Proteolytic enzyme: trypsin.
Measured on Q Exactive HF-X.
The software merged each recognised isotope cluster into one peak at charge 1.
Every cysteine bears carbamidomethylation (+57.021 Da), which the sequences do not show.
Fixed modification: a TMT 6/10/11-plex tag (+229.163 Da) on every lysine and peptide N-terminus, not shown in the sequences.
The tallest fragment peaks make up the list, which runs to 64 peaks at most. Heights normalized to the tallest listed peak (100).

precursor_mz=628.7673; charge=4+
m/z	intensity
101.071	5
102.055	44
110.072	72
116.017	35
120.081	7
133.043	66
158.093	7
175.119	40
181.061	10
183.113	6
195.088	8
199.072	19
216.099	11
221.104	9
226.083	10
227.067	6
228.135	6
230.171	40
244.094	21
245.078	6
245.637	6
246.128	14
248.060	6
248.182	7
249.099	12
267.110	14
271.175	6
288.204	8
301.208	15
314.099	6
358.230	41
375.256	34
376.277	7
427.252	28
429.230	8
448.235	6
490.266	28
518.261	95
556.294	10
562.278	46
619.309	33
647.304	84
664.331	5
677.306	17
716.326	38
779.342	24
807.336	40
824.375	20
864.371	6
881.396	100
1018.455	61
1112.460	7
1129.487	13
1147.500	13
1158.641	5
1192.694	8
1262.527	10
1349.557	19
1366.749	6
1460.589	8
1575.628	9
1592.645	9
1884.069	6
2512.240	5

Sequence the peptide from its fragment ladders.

The precursor at m/z 628.7673, charge 4+, has a neutral mass of 2511.040 Da.

y-ion ladder, read starting at the C-terminus, from H2O plus a proton (19.018):
y1 175.119: +156.101 = R
y2 288.204: +113.085 = L/I
y3 448.235: +160.031 = C(+57.02)
y4 562.278: +114.043 = N
y5 677.306: +115.028 = D
y6 824.375: +147.069 = F
y7 881.396: +57.021 = G
y8 1018.455: +137.059 = H
y9 1147.500: +129.045 = E
y10 1262.527: +115.027 = D
y11 1349.557: +87.030 = S
y13 1592.645: +243.088 = a gap that fits D + Q, or E + N, or G + W (order open)
Taking the last y ion from MH+ leaves 919.40 = a stretch that the mass alone does not identify

b series, reading in from the N-terminus, initial value a proton (1.007):
b1 301.208: +300.201 = A with the terminal +229.16
b2 358.230: +57.022 = G
b3 518.261: +160.031 = C(+57.02)
b4 647.304: +129.043 = E
b5 807.336: +160.032 = C(+57.02)

The complement of y 1592.645 lies 113.07 from b 807.336: L/I

These steps get as far as AGCECL[243.088 Da]SDEHGFDNCLR, leaving the gaps open. Leu and Ile weigh the same, so both are written L.

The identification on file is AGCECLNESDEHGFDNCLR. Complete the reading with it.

NE weighs 243.086, for the gap of 243.088.
Peptide mass: 2511.042 Da (calculated).

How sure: confident, 99%
Peak identities: 102.06 imm. E; 110.07 imm. H; 120.08 imm. F; 133.04 imm. C(cam); 158.09 y(1)-NH3; 175.12 y(1); 195.09 int(HG); 216.10 int(NE-CO); 226.08 int(NE-H2O); 227.07 int(DE-H2O); 228.14 int(LN); 230.17 whole tag; 244.09 int(NE); 245.08 int(DE); 249.10 int(EH-H2O); 267.11 int(EH); 271.18 y(2)-NH3; 288.20 y(2); 301.21 b(1); 358.23 b(2); 448.24 y(3); 490.27 a(3); 518.26 b(3); 562.28 y(4); 619.31 a(4); 647.30 b(4); 677.31 y(5); 779.34 a(5); 807.34 b(5); 824.38 y(6); 864.37 y(7)-NH3; 881.40 y(7); 1018.46 y(8); 1129.49 y(9)-H2O; 1147.50 y(9); 1262.53 y(10); 1349.56 y(11); 1460.59 y(12)-H2O; 1575.63 y(13)-NH3; 1592.65 y(13)